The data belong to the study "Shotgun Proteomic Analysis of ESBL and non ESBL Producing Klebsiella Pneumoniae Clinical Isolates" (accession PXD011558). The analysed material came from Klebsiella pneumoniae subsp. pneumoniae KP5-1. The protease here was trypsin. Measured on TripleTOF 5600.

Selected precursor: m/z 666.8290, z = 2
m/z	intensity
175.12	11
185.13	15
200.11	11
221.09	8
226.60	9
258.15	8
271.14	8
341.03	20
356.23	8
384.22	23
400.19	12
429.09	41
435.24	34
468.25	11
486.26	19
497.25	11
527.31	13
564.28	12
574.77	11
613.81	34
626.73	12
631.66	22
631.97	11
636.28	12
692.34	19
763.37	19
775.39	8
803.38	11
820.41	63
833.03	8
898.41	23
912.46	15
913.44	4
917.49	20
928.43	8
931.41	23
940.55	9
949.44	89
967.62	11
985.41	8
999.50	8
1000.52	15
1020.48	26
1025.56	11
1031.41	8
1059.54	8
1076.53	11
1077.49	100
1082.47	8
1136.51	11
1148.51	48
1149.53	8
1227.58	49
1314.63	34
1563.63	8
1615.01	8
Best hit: ALAGAEGAQEPYR
Confidence: 99%
Competing matches: none in contention
PTMs: none; Calculated monoisotopic mass: 1331.6470 Da; Precursor error: -2.6 ppm; Bond coverage: 10 of 12; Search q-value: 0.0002; Precursor neutral mass: 1331.643 Da; Residues whose order the peaks leave open: A1-L2, P11-Y12
Annotation: 1077.49: y(10) | 949.44: y(8) | 820.41: y(7) | 1148.51: y(11) | 435.24: y(3) | 1020.48: y(9) | 898.41: b(10) | 931.41: y(8)-H2O | 384.22: b(5) | 692.34: y(5) | 763.37: y(6) | 185.13: b(2) | 564.28: y(4) | 574.77: y(11)++ | 803.38: y(7)-NH3 | 175.12: y(1) | 200.11: internal AQ | 356.23: a(5) | 1149.53: y(11) isotope